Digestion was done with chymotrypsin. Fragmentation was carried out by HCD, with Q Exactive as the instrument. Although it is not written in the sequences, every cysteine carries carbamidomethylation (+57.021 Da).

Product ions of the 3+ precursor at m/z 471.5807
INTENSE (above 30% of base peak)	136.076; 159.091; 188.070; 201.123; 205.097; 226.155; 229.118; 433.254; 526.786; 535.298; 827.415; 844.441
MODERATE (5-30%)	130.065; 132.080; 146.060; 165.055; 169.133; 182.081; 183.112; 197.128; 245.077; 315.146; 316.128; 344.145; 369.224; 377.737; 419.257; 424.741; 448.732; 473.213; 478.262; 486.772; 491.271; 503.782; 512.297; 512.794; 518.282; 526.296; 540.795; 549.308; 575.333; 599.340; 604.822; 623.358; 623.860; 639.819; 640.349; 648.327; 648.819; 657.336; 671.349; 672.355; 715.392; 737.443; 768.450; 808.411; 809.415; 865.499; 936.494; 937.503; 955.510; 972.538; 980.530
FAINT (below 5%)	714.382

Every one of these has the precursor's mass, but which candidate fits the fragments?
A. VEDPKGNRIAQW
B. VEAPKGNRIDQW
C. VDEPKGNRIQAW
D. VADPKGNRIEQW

(A)

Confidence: 99%
Interpreted peaks:
y1: 205.097
y7: 844.441
y8: 972.538
y8(2+): 486.772
y9(2+): 535.298
y11(2+): 657.336
b2: 229.118
b3: 344.145
b8(2+): 448.732
b10(2+): 540.795
b11(2+): 604.822
y2-18: 315.146
y2-17: 316.128
y7-17: 827.415
y8-17: 955.510
y8-17(2+): 478.262
y9-17(2+): 526.786
y11-18(2+): 648.327
y11-17(2+): 648.819
a2: 201.123
int. PK: 226.155
int. ED: 245.077
immonium W: 159.091